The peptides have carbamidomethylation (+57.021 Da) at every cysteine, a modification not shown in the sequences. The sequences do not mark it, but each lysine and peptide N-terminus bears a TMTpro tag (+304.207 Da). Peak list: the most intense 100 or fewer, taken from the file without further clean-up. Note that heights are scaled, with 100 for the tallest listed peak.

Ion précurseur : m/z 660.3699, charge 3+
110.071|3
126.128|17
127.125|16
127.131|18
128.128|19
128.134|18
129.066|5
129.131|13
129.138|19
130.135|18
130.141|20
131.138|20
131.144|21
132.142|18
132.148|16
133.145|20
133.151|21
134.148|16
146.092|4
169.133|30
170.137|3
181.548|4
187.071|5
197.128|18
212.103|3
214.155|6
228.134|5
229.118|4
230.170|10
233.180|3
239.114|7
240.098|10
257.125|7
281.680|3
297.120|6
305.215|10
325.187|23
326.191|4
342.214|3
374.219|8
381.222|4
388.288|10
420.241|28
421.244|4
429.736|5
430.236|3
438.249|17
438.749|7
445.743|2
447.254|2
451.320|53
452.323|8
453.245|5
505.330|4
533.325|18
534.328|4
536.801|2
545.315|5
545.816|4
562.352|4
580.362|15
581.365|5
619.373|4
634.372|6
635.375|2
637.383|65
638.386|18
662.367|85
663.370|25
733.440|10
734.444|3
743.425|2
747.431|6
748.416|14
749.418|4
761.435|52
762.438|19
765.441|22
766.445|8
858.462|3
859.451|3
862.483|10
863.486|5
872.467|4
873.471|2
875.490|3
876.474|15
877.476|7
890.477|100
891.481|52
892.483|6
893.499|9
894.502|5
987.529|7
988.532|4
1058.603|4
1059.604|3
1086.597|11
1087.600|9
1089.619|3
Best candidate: DIEVEPVQQGEK (0.99)
Mods: only the fixed ones
Formula: C74[13C]14H145N17[15N]4O29
Error: +0.5 ppm
Intensity explained: 93%
Source protein: Rho-associated protein kinase 1 (Rock1, P70335)
Species: Mus musculus
Observed mass: 1978.088 Da
Order not shown by the fragments: none
Labelled peaks: [(126.128, "tag reporter"), (127.125, "tag reporter"), (127.131, "tag reporter"), (128.128, "tag reporter"), (128.134, "tag reporter"), (129.131, "tag reporter"), (129.138, "tag reporter"), (130.135, "tag reporter"), (130.141, "tag reporter"), (131.138, "tag reporter"), (131.144, "tag reporter"), (132.142, "tag reporter"), (132.148, "tag reporter"), (133.145, "tag reporter"), (133.151, "tag reporter"), (134.148, "tag reporter"), (169.133, "PV-CO internal"), (170.137, "PV-CO internal iso1"), (187.071, "GE internal"), (197.128, "PV internal"), (228.134, "VQ internal"), (229.118, "EV internal"), (257.125, "QQ internal"), (281.680, "y2-H2O^2"), (305.215, "whole tag"), (325.187, "PVQ internal"), (326.191, "PVQ internal iso1"), (374.219, "y4-H2O^2"), (420.241, "b1"), (421.244, "b1 iso1"), (438.249, "y5-H2O^2"), (438.749, "y5-H2O^2 iso1"), (447.254, "y5^2"), (451.320, "y1"), (452.323, "y1 iso1"), (453.245, "PVQQ internal"), (505.330, "a2"), (533.325, "b2"), (534.328, "b2 iso1"), (536.801, "y7-NH3^2"), (545.315, "y7^2"), (545.816, "y7^2 iso1"), (562.352, "y2-H2O"), (580.362, "y2"), (581.365, "y2 iso1"), (619.373, "y3-H2O"), (634.372, "a3"), (635.375, "a3 iso1"), (637.383, "y3"), (638.386, "y3 iso1"), (662.367, "b3"), (663.370, "b3 iso1"), (733.440, "a4"), (734.444, "a4 iso1"), (743.425, "b4-H2O"), (747.431, "y4-H2O"), (748.416, "y4-NH3"), (749.418, "y4-NH3 iso1"), (761.435, "b4"), (762.438, "b4 iso1"), (765.441, "y4"), (766.445, "y4 iso1"), (862.483, "a5"), (863.486, "a5 iso1"), (872.467, "b5-H2O"), (873.471, "b5-H2O iso1"), (875.490, "y5-H2O"), (876.474, "y5-NH3"), (877.476, "y5-NH3 iso1"), (890.477, "b5"), (891.481, "b5 iso1"), (892.483, "b5 iso2"), (893.499, "y5"), (894.502, "y5 iso1"), (987.529, "b6"), (988.532, "b6 iso1"), (1058.603, "a7"), (1059.604, "a7 iso1"), (1086.597, "b7"), (1087.600, "b7 iso1"), (1089.619, "y7")]

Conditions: The sample is from Mus musculus. Sample conditions: material: cerebellum; tmt mix: wild type and Fmr1 knockout. Protease used: trypsin. Note that the data were acquired on Orbitrap Eclipse with HCD fragmentation.